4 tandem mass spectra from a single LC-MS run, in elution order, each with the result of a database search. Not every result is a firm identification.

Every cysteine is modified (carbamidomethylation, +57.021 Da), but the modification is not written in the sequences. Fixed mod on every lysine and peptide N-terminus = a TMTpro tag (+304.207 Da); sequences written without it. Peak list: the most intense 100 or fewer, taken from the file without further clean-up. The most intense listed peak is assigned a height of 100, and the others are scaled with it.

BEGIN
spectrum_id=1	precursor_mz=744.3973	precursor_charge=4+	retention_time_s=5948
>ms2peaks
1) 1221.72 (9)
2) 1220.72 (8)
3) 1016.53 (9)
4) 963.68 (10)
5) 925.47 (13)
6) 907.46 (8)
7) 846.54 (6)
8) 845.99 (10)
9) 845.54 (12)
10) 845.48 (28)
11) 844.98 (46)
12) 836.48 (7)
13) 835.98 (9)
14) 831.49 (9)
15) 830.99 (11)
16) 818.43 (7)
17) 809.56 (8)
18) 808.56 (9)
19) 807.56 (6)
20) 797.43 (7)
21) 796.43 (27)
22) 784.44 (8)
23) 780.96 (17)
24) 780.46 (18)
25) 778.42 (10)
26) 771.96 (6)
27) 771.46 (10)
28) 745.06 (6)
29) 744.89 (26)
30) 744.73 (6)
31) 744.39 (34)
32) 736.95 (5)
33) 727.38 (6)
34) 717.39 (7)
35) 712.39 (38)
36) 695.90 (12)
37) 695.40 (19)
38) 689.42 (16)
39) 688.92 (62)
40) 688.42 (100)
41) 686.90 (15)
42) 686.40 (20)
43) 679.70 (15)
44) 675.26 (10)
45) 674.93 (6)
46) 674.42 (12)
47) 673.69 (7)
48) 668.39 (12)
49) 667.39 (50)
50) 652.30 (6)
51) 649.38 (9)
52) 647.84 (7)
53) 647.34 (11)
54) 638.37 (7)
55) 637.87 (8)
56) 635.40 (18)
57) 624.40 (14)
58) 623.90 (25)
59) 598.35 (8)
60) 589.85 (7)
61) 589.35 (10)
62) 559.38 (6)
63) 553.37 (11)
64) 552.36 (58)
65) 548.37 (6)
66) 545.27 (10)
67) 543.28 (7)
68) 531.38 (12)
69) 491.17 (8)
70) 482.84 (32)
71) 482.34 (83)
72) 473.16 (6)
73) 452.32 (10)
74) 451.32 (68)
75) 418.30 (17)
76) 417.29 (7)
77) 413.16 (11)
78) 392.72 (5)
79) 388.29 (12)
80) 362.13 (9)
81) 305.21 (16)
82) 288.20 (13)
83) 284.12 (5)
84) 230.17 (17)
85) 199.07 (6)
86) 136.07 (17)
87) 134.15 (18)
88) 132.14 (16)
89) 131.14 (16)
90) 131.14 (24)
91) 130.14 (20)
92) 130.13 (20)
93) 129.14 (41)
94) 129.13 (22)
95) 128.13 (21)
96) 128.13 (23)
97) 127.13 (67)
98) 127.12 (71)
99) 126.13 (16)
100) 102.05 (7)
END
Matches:
1. LLKPGEEPSEYT(-h2o)DEEDTK	75%
2. LLKPGEEPSEYTD(-h2o)EEDTK	10%
Peak identities (first sequence): E immonium at 102.05, tag reporter at 126.13, tag reporter at 127.12, tag reporter at 127.13, tag reporter at 128.13, tag reporter at 128.13, tag reporter at 129.13, tag reporter at 129.14, tag reporter at 130.13, tag reporter at 130.14, tag reporter at 131.14, tag reporter at 131.14, tag reporter at 132.14, tag reporter at 134.15, Y immonium at 136.07, internal-T(-h2o)D at 199.07, internal-PGE at 284.12, intact tag at 305.21, internal-YT(-h2o)D at 362.13, internal-PGEE at 413.16, b1 at 418.30, y1 at 451.32, y1 M+1 at 452.32, b3^2 at 482.34, b3^2 M+1 at 482.84, internal-EYT(-h2o)D at 491.17, b2 at 531.38, y2 at 552.36, y2 M+1 at 553.37, b5^2 at 559.38, b6^2 at 623.90, b6^2 M+1 at 624.40, y3-H2O at 649.38, y3 at 667.39, y3 M+1 at 668.39, internal-PSEYT(-h2o)D at 675.26, b7^2 at 688.42, b7^2 M+1 at 688.92, b7^2 M+2 at 689.42, b8^2 at 736.95, precursor^4 at 744.39, b9-H2O^2 at 771.46, b9-H2O^2 M+1 at 771.96, y4-H2O at 778.42, b9^2 at 780.46, b9^2 M+1 at 780.96, y4 at 796.43, y4 M+1 at 797.43, b10-H2O^2 at 835.98, b10-H2O^2 M+1 at 836.48, b10^2 at 844.98, b10^2 M+1 at 845.48, b10^2 M+2 at 845.99, y5-H2O at 907.46, y5 at 925.47, b3 at 963.68

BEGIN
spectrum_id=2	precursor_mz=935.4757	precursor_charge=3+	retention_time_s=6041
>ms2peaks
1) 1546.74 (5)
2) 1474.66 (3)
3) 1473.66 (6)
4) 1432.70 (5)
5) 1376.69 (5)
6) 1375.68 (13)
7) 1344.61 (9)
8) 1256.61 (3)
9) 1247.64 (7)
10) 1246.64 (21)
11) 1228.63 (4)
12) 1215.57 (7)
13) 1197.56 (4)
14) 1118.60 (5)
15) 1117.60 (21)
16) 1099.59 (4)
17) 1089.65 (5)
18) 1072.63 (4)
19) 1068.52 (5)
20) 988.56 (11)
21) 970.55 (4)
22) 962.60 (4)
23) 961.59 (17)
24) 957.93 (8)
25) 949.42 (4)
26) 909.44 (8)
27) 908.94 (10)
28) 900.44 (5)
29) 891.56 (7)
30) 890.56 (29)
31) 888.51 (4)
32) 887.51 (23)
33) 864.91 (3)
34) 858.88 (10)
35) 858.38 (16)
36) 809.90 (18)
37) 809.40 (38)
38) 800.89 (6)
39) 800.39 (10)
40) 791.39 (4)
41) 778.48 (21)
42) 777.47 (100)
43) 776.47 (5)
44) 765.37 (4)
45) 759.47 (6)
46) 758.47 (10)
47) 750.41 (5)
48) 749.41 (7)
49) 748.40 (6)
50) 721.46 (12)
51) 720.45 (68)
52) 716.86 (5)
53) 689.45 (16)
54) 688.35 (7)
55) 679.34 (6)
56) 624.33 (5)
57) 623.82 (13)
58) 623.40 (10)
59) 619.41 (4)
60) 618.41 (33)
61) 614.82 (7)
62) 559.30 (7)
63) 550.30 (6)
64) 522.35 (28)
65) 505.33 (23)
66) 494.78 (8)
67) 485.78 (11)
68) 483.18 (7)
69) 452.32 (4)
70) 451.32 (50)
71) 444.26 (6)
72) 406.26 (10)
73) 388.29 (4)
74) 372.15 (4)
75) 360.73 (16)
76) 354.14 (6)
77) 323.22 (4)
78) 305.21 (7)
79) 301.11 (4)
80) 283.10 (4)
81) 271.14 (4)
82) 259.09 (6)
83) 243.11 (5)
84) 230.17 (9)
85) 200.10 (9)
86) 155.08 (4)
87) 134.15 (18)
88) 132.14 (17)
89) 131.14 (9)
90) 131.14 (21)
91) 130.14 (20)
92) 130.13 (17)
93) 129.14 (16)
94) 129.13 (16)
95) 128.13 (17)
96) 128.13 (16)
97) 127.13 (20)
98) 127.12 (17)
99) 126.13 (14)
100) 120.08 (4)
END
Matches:
1. TVLAS(ph)ETEEEGNAQALGPTAK	99%
Modifications: phosphorylation on S5
Mass error: -3.0 ppm
Peak identities: tag reporter at 126.13, tag reporter at 127.12, tag reporter at 127.13, tag reporter at 128.13, tag reporter at 128.13, tag reporter at 129.13, tag reporter at 129.14, tag reporter at 130.13, tag reporter at 130.14, tag reporter at 131.14, tag reporter at 131.14, tag reporter at 132.14, tag reporter at 134.15, internal-GP at 155.08, internal-AQ at 200.10, internal-GNA at 243.11, internal-EE at 259.09, internal-AQA at 271.14, internal-EGN-H2O at 283.10, internal-EGN at 301.11, intact tag at 305.21, y4^2 at 360.73, internal-EGNA at 372.15, b1 at 406.26, y1 at 451.32, y1 M+1 at 452.32, b2 at 505.33, y2 at 522.35, b3 at 618.41, b3 M+1 at 619.41, y3 at 623.40, b4 at 689.45, y4 at 720.45, y4 M+1 at 721.46, b5-H3PO4 at 758.47, b5-H3PO4 M+1 at 759.47, y5 at 777.47, y5 M+1 at 778.48, y20^3 at 800.39, b6-H3PO4 at 887.51, b6-H3PO4 M+1 at 888.51, y6 at 890.56, y6 M+1 at 891.56, y7 at 961.59, y7 M+1 at 962.60, b7-H3PO4 at 988.56, b7-H2O at 1068.52, y8-NH3 at 1072.63, y8 at 1089.65, b8-H3PO4 at 1117.60, b8-H3PO4 M+1 at 1118.60, b8-H2O at 1197.56, b8 at 1215.57, b9-H3PO4 at 1246.64, b9-H3PO4 M+1 at 1247.64, b9 at 1344.61, b10-H3PO4 at 1375.68, b10-H3PO4 M+1 at 1376.69, b11-H3PO4 at 1432.70, b10 at 1473.66, b10 M+1 at 1474.66, b12-H3PO4 at 1546.74

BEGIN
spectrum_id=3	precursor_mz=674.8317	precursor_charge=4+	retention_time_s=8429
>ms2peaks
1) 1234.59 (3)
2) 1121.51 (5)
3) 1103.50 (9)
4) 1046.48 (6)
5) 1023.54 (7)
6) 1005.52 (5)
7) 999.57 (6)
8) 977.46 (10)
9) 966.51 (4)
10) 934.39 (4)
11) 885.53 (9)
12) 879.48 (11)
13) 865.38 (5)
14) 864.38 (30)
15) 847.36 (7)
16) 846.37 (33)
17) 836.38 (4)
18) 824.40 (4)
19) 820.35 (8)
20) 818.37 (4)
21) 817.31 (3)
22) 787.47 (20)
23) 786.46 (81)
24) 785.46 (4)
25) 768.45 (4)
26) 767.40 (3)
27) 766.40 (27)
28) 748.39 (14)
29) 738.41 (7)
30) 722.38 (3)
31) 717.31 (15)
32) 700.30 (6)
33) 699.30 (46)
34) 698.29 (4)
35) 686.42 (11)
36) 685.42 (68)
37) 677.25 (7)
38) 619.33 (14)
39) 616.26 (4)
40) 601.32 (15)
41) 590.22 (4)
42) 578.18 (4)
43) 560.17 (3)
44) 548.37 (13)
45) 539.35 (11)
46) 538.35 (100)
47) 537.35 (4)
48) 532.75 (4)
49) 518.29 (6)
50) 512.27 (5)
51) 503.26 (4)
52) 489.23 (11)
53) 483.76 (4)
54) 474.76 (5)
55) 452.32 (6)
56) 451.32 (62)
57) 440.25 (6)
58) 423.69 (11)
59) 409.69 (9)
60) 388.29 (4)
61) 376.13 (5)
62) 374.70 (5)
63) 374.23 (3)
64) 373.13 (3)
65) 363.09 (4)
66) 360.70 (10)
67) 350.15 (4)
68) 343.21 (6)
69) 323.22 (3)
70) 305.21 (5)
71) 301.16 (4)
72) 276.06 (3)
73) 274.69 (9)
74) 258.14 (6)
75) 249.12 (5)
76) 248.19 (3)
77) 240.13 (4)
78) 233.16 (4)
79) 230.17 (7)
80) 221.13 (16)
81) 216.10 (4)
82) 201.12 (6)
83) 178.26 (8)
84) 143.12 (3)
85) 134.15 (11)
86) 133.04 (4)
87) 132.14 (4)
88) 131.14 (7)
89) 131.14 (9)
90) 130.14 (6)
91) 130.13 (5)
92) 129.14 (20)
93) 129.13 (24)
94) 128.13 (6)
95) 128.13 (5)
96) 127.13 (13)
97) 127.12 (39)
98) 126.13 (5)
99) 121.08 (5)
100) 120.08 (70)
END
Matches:
1. SS(ph)GTFLSGLSDCTNVTFSK	55%
2. S(ph)SGTFLSGLSDCTNVTFSK	40%
Peak identities (first sequence): F immonium at 120.08, F immonium M+1 at 121.08, tag reporter at 126.13, tag reporter at 127.12, tag reporter at 127.13, tag reporter at 128.13, tag reporter at 128.13, tag reporter at 129.13, tag reporter at 129.14, tag reporter at 130.13, tag reporter at 130.14, tag reporter at 131.14, tag reporter at 131.14, tag reporter at 132.14, C(cam) immonium at 133.04, tag reporter at 134.15, internal-LS at 201.12, internal-TN at 216.10, internal-TF-CO at 221.13, internal-LSG-H2O at 240.13, internal-TF at 249.12, internal-LSG at 258.14, internal-DC at 276.06, intact tag at 305.21, y3^2 at 343.21, internal-SDC at 363.09, internal-CTN at 376.13, y1 at 451.32, y1 M+1 at 452.32, b3-H3PO4 at 518.29, y2 at 538.35, y2 M+1 at 539.35, b3 at 616.26, b4-H3PO4 at 619.33, y3 at 685.42, y3 M+1 at 686.42, b4-H2O at 699.30, b4-H2O M+1 at 700.30, b4 at 717.31, b5-H3PO4 at 766.40, b5-H3PO4 M+1 at 767.40, y4-H2O at 768.45, y4 at 786.46, y4 M+1 at 787.47, a5 at 836.38, b5-H2O at 846.37, b5-H2O M+1 at 847.36, b5 at 864.38, b5 M+1 at 865.38, b6-H3PO4 at 879.48, y5 at 885.53, b7-H3PO4 at 966.51, b6 at 977.46, y6 at 999.57, b8-H3PO4 at 1023.54, b7-H2O at 1046.48, b8-H2O at 1103.50, b8 at 1121.51, b9 at 1234.59

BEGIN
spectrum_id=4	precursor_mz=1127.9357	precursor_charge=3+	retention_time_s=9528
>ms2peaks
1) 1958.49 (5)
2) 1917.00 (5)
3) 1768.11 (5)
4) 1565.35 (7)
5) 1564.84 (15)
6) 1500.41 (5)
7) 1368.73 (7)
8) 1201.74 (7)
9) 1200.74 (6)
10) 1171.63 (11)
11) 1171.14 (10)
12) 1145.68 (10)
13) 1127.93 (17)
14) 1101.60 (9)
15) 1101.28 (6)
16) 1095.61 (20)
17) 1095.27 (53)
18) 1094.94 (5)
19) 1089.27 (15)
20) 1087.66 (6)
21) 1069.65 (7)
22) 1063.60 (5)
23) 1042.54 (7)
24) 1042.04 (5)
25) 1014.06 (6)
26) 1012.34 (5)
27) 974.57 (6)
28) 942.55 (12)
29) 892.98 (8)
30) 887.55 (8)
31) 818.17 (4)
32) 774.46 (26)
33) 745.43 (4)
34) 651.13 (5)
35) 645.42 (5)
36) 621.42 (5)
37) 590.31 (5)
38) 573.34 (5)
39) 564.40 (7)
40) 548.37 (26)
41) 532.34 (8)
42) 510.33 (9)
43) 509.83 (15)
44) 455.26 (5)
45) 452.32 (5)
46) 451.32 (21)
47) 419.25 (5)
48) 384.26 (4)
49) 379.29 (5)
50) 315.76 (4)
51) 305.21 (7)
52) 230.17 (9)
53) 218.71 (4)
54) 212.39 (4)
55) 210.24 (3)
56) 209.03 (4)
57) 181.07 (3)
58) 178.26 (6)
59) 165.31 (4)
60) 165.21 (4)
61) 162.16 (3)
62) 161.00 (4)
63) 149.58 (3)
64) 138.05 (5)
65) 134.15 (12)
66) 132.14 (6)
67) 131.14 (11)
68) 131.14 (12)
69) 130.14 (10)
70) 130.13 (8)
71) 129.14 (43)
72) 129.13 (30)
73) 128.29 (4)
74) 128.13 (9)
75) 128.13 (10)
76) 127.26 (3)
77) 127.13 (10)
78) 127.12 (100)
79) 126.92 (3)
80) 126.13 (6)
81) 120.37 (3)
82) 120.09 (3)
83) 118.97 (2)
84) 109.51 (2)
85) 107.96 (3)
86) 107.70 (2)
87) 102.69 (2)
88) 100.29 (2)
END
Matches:
1. NLIELSLLPSDTGRPDVFS(ph)PAPEPK with an M+1 precursor	70%
2. NLIELSLLPS(ph)DTGRPDVFSPAPEPK with an M+1 precursor	15%
Peak identities (first sequence): tag reporter at 126.13, tag reporter at 127.12, tag reporter at 127.13, tag reporter at 128.13, tag reporter at 128.13, tag reporter at 129.13, tag reporter at 129.14, tag reporter at 130.13, tag reporter at 130.14, tag reporter at 131.14, tag reporter at 131.14, tag reporter at 132.14, tag reporter at 134.15, intact tag at 305.21, b1 at 419.25, y1 at 451.32, y1 M+1 at 452.32, b2 at 532.34, y2 at 548.37, b3 at 645.42, b4 at 774.46, b5 at 887.55, y6 at 942.55, b6 at 974.57, y17-H3PO4^2 at 1042.04, y17-H3PO4^2 M+1 at 1042.54, b7-H2O at 1069.65, b7 at 1087.66, precursor-H3PO4^3 at 1094.94, precursor-H3PO4^3 M+1 at 1095.27, precursor-H3PO4^3 M+2 at 1095.61, b19-H3PO4^2 at 1171.14, b19-H3PO4^2 M+1 at 1171.63, b8 at 1200.74, b8 M+1 at 1201.74

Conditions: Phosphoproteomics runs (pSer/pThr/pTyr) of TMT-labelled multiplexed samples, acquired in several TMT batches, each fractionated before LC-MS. Recorded for this sample: fraction: 6. Digest: trypsin. The fragmentation method was HCD.